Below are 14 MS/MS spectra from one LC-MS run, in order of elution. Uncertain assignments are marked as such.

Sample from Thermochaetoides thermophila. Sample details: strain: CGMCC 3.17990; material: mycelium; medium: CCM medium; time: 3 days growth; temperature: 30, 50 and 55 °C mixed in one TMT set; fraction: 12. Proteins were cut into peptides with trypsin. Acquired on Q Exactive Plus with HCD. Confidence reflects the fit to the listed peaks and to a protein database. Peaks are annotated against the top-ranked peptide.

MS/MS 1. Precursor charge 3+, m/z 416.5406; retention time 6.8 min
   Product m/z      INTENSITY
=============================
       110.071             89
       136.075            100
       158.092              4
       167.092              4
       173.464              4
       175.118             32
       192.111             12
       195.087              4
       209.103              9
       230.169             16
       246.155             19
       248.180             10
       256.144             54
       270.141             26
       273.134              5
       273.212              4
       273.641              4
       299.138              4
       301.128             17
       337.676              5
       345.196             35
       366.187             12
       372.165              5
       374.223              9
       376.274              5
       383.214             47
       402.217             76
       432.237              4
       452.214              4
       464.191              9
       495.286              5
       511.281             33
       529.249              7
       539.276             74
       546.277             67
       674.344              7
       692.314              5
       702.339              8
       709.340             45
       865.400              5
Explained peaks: {"immonium H": 110.071, "immonium Y": 136.075, "y1-17": 158.092, "internal-GH-28": 167.092, "y1": 175.118, "y3^2": 192.111, "internal-GH": 195.087, "internal-HA": 209.103, "tag ion": 230.169, "y2": 246.155, "b3^2": 270.141, "internal-HY-28": 273.134, "y4^2": 273.641, "internal-HY": 301.128, "b1": 345.196, "y3-17": 366.187, "internal-YHA": 372.165, "a2": 374.223, "y3": 383.214, "b2": 402.217, "y7^2": 452.214, "internal-HYY": 464.191, "a3": 511.281, "y4-17": 529.249, "b3": 539.276, "y4": 546.277, "a4": 674.344, "y5-17": 692.314, "b4": 702.339, "y5": 709.340, "b5": 865.400}
Possible sequences:
1) (+229.16)-N(+0.98)GHYYHAR | confident
Molecular formula: C53[13C]4H79N16[15N]O15

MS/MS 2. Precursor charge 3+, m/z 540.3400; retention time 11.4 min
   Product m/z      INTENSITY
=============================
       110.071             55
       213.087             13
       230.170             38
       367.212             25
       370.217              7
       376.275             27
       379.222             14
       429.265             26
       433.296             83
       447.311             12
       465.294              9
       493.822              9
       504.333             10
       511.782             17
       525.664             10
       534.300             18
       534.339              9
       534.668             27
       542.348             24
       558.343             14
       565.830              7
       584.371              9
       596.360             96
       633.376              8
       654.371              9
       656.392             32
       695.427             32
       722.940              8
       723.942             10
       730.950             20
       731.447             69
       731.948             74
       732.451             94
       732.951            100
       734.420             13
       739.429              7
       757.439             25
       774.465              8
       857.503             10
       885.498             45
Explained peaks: {"tag ion": 230.170, "y1": 376.275, "b5^2": 465.294, "precursor-18^3": 534.339, "precursor-17^3": 534.668, "b7^2": 565.830}
Possible sequences:
1) (+229.16)-K(+229.16)AAAESNLK(+229.16) | tentative

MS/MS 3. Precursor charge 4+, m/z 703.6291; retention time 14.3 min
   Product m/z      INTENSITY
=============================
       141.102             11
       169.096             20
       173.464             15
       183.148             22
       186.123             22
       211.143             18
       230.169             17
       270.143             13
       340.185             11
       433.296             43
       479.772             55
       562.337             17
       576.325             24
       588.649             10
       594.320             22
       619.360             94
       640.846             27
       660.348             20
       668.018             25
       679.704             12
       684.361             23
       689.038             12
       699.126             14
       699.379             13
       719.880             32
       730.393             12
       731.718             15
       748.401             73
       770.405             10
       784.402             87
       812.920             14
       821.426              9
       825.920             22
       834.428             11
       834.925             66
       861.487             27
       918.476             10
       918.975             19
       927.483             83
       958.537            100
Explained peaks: {"internal-PL-28": 183.148, "internal-PL": 211.143, "tag ion": 230.169, "internal-PLE": 340.185, "y2": 433.296, "y7^2": 479.772, "y3": 562.337, "y4": 619.360, "b4": 660.348, "precursor-18^4": 699.126, "precursor-18^4 13C": 699.379, "y5-18": 730.393, "y5": 748.401, "y6": 861.487, "b12-18^2": 918.476, "b12-17^2": 918.975, "b12^2": 927.483, "y7": 958.537}
Possible sequences:
1) (+229.16)-TSNQVYESAE(+57.02)TK(+229.16)PLEGEGK(+229.16) | doubtful
2) (+229.16)-TSNQVYE(+57.02)SAETK(+229.16)PLEGEGK(+229.16) | doubtful
The peaks do not settle the modification site.

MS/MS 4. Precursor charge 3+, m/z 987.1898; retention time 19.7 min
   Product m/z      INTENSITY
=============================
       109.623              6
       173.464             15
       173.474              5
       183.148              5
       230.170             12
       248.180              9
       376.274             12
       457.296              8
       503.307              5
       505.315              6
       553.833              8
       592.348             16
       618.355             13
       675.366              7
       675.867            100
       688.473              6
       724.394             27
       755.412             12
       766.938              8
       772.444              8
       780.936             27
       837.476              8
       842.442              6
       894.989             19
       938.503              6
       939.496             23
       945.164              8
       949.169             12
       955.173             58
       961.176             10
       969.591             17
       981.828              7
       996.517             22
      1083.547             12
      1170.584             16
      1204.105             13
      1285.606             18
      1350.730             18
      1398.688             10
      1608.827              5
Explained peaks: {"tag ion": 230.170, "y1": 376.274, "b5^2": 503.307, "y2": 505.315, "b6^2": 553.833, "y3": 592.348, "b7^2": 618.355, "b8^2": 675.867, "b2": 688.473, "b9^2": 724.394, "y4": 755.412, "b10^2": 780.936, "b11^2": 837.476, "y5": 842.442, "b12^2": 894.989, "b13^2": 938.503, "y6": 939.496, "y7": 996.517, "y8": 1083.547, "y9": 1170.584, "y10": 1285.606, "b8": 1350.730, "y11": 1398.688, "y13": 1608.827}
Possible sequences:
1) (+229.16)-K(+229.16)TPGYTEDPIIDSSGPSYSEK(+229.16) isolated at M+1 | confident
Molecular formula: C123[13C]12H211N26[15N]3O44

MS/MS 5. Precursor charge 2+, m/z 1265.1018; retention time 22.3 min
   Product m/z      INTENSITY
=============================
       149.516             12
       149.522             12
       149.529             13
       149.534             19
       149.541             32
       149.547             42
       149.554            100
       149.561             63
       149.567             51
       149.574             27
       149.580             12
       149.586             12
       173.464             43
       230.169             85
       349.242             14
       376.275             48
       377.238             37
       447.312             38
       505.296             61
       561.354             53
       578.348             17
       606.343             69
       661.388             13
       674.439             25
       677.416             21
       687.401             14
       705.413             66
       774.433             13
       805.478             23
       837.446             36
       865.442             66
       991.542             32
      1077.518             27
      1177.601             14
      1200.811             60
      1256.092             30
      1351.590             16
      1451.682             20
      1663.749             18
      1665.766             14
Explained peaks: {"tag ion": 230.169, "a1": 349.242, "y1": 376.275, "b1": 377.238, "y2": 447.312, "b2": 505.296, "y3": 561.354, "a3": 578.348, "b3": 606.343, "y4": 674.439, "a4": 677.416, "b4-18": 687.401, "b4": 705.413, "y5": 805.478, "a5": 837.446, "b5": 865.442, "y7": 991.542, "b7": 1077.518, "y9": 1177.601, "precursor-17^2": 1256.092, "b9": 1351.590, "y11": 1451.682, "y13": 1663.749}
Possible sequences:
1) (+229.16)-FQTVC(+57.02)PDC(+57.02)NGEGEMINAK(+229.16) isolated at M+1 | confident
Molecular formula: C100[13C]8H172N26[15N]2O35S3

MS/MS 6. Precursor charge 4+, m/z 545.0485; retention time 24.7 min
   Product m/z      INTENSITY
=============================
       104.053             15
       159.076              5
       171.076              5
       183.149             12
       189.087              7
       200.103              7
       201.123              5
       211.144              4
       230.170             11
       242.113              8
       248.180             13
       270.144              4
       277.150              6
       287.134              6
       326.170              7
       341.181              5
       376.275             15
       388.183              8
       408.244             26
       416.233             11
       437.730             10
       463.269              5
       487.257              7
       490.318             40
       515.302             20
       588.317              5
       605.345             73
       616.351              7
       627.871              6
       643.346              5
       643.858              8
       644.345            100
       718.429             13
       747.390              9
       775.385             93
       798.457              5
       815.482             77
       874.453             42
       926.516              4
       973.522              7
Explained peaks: {"immonium M": 104.053, "internal-SA": 159.076, "internal-TS-18": 171.076, "internal-PL-28": 183.149, "internal-TS": 189.087, "internal-AQ": 200.103, "internal-VT": 201.123, "internal-PL": 211.144, "tag ion": 230.170, "internal-SAQ": 287.134, "internal-PLD": 326.170, "y1": 376.275, "internal-TSAQ": 388.183, "y5^2": 408.244, "b2": 416.233, "y6-18^2": 463.269, "y2": 490.318, "b3": 515.302, "y3-17": 588.317, "y3": 605.345, "a4": 616.351, "b4": 644.345, "y4": 718.429, "a5": 747.390, "b5": 775.385, "y5-17": 798.457, "y5": 815.482, "b6": 874.453, "y6-17": 926.516, "b7": 973.522}
Possible sequences:
1) (+229.16)-GEVEMVVTSAQPLDNK(+229.16) isolated at M+2 | confident
Molecular formula: C88[13C]8H161N21[15N]2O31S

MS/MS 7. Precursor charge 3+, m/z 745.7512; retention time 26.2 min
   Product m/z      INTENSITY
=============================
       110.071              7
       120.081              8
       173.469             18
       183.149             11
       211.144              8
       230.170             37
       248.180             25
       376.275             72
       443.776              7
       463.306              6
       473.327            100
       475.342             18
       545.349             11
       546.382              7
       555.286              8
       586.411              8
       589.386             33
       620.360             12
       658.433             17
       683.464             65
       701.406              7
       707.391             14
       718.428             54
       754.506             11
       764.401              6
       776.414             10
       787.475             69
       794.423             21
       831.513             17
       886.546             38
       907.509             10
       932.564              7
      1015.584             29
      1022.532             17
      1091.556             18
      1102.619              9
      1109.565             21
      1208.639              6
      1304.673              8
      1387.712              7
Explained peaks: {"internal-PL-28": 183.149, "internal-PL": 211.144, "tag ion": 230.170, "y1": 376.275, "y2": 473.327, "y3": 586.411, "b3": 620.360, "y4": 683.464, "b4": 707.391, "y5": 754.506, "b5-18": 776.414, "b5": 794.423, "b6": 907.509, "b7": 1022.532, "b8-18": 1091.556, "b8": 1109.565, "b9": 1208.639}
Possible sequences:
1) (+229.16)-YNISSLDSVGSGAAPLPK(+229.16) isolated at M+1 | confident
Molecular formula: C94[13C]8H166N22[15N]2O31

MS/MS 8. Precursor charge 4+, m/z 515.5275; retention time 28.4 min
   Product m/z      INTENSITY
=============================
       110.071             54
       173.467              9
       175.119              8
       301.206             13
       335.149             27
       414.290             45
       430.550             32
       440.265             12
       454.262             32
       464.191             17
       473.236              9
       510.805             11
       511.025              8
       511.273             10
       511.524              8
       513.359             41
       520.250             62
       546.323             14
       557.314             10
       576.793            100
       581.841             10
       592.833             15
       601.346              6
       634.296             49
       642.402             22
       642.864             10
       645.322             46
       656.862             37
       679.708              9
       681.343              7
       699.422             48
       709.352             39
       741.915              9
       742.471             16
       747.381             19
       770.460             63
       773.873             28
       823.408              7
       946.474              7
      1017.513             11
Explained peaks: none made
Possible sequences: unidentified

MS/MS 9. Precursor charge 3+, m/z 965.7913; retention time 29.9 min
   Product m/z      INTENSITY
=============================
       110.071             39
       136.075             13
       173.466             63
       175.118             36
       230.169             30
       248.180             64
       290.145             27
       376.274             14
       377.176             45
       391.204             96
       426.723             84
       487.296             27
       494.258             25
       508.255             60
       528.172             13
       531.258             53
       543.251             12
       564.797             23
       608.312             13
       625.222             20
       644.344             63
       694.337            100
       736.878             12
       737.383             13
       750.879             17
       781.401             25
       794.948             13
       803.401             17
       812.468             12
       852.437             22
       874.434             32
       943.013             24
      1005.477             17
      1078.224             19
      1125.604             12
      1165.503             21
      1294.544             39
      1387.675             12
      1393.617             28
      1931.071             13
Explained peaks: {"immonium H": 110.071, "immonium Y": 136.075, "y1": 175.118, "tag ion": 230.169, "b5^2": 391.204, "b6^2": 426.723, "y4": 487.296, "b7^2": 508.255, "b3": 531.258, "b8^2": 564.797, "b9^2": 608.312, "b4": 644.344, "b11^2": 694.337, "b12^2": 750.879, "b5": 781.401, "y7": 803.401, "b6": 852.437, "y8": 874.434, "y9": 1005.477, "y10": 1165.503, "y11": 1294.544, "b11": 1387.675, "y12": 1393.617}
Possible sequences:
1) (+229.16)-ADDIHAYLSGDIVEC(+57.02)MANSDNVVR isolated at M+2 | confident
Molecular formula: C118[13C]4H194N33[15N]O43S2

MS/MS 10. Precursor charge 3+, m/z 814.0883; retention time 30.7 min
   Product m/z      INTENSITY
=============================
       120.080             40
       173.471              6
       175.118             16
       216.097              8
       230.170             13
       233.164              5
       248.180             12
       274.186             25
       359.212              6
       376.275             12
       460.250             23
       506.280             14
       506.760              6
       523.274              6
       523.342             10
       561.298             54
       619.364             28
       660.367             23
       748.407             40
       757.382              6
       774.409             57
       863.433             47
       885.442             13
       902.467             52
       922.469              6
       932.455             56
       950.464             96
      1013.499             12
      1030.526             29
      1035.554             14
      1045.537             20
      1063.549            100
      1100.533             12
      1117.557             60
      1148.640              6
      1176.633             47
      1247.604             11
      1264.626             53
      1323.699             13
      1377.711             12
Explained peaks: {"immonium F": 120.080, "y1": 175.118, "internal-SQ": 216.097, "tag ion": 230.170, "y2": 274.186, "b1": 359.212, "y4": 460.250, "b2": 506.280, "y9-18^2": 506.760, "y5": 561.298, "b3": 619.364, "y6": 660.367, "b4": 748.407, "y7-17": 757.382, "y7": 774.409, "b5": 863.433, "y8-17": 885.442, "y8": 902.467, "a6": 922.469, "b6-18": 932.455, "b6": 950.464, "y9-17": 1013.499, "y9": 1030.526, "a7": 1035.554, "b7-18": 1045.537, "b7": 1063.549, "y10-17": 1100.533, "y10": 1117.557, "a8": 1148.640, "b8": 1176.633, "y11-17": 1247.604, "y11": 1264.626, "b9": 1323.699, "y12": 1377.711}
Possible sequences:
1) (+229.16)-EFLEN(+0.98)SIIFSQQNVTGEVR | confident
Molecular formula: C105[13C]4H171N26[15N]O36

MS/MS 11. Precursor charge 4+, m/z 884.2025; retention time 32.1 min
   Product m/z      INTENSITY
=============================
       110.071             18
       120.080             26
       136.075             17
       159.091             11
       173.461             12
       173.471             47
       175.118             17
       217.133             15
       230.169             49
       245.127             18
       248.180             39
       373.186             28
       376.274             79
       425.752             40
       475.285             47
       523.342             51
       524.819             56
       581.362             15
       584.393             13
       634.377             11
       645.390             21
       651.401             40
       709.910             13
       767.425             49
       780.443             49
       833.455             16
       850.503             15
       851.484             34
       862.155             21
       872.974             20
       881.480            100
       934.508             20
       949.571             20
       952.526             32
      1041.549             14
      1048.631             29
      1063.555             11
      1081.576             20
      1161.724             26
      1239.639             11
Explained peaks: {"immonium H": 110.071, "immonium F": 120.080, "internal-PF-28": 217.133, "tag ion": 230.169, "internal-PF": 245.127, "internal-PFQ": 373.186, "y1": 376.274, "b5^2": 425.752, "b6^2": 475.285, "y2": 523.342, "b7^2": 524.819, "b8^2": 581.362, "b3": 584.393, "y3-17": 634.377, "b9^2": 645.390, "y3": 651.401, "b10^2": 709.910, "b11^2": 767.425, "y4": 780.443, "b5": 850.503, "y5": 851.484, "b13-17^2": 872.974, "b13^2": 881.480, "b6": 949.571, "y6": 952.526, "b7": 1048.631, "y7-18": 1063.555, "y7": 1081.576, "b8": 1161.724, "y9": 1239.639}
Possible sequences:
1) (+229.16)-QLLHEVVIQEDLDPFQC(+57.02)SAETAEQFK(+229.16) isolated at M+1 | fairly confident
2) (+229.16)-QLLHEVVIQEDLDPFQ(+0.98)C(+57.02)SAETAEQFK(+229.16) | doubtful
The 1 Da shift has two readings: isotope or deamidation.
Molecular formula: C151[13C]8H248N36[15N]2O50S

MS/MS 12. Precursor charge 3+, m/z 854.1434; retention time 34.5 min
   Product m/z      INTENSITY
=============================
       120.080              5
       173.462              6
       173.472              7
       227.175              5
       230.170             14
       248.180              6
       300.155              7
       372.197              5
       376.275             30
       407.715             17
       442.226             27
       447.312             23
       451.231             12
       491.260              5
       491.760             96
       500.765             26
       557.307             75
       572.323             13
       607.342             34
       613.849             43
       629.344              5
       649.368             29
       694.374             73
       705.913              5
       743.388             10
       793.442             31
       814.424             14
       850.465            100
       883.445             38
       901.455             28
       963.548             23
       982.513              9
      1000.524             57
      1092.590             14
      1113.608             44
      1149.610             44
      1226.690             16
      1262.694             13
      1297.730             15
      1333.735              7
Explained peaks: {"internal-LL": 227.175, "tag ion": 230.170, "internal-LGE": 300.155, "y1": 376.275, "y2": 447.312, "b4": 572.323, "y3": 607.342, "b5": 629.344, "y4": 694.374, "b6": 743.388, "y5": 793.442, "b7": 814.424, "y6": 850.465, "b8-18": 883.445, "b8": 901.455, "y7": 963.548, "b9-18": 982.513, "b9": 1000.524, "y8": 1092.590, "b10": 1113.608, "y9": 1149.610, "b11": 1226.690, "y10": 1262.694, "b12": 1297.730, "y11": 1333.735}
Possible sequences:
1) (+229.16)-DGAVGNASVLLALGELGVSC(+57.02)AK(+229.16) isolated at M+1 | confident
Molecular formula: C105[13C]8H193N27[15N]2O35S

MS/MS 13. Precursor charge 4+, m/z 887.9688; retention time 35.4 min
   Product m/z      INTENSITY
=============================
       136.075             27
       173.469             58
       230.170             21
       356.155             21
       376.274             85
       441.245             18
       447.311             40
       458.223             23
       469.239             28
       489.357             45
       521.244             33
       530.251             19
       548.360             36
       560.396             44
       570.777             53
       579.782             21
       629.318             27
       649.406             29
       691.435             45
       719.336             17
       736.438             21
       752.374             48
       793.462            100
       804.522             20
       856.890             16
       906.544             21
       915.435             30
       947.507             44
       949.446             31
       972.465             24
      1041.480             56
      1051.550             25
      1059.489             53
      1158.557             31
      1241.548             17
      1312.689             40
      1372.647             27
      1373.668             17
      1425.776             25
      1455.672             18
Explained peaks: {"immonium Y": 136.075, "tag ion": 230.170, "internal-PGSN": 356.155, "y1": 376.274, "y2": 447.311, "internal-PGSNI": 469.239, "y3": 548.360, "y4": 649.406, "y5": 736.438, "b5": 752.374, "y6": 793.462, "y7": 906.544, "b6": 915.435, "y16^2": 947.507, "b7": 972.465, "b8-18": 1041.480, "b8": 1059.489, "b9": 1158.557, "y10": 1312.689, "b11": 1372.647, "y11": 1425.776}
Possible sequences:
1) (+229.16)-ASYSNYGSVVDVLAPGSNILSTW(+31.99)IGSTTAK(+229.16) | fairly confident
Molecular formula: C152[13C]8H252N36[15N]2O52

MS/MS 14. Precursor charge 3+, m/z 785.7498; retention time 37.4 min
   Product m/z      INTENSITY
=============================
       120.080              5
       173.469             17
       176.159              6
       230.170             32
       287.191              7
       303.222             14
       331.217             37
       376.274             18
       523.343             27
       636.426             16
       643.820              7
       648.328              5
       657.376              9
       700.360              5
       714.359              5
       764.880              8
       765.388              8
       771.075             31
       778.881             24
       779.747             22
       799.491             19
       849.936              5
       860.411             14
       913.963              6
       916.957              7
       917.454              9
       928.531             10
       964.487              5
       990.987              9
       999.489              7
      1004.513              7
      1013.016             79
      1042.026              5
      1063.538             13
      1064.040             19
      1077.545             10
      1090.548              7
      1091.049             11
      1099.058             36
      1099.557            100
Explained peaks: {"immonium F": 120.080, "tag ion": 230.170, "a1": 303.222, "b1": 331.217, "y1": 376.274, "y2": 523.343, "y3": 636.426, "b4": 657.376, "precursor-18^3": 779.747, "y4": 799.491, "y11^2": 849.936, "y12^2": 913.963, "y13^2": 964.487, "y14^2": 1013.016}
Possible sequences:
1) (+229.16)-TPTQWSTNFLEYLFK(+229.16) with a sodium ion in place of a proton (+21.982 Da) (unlocalised) | fairly confident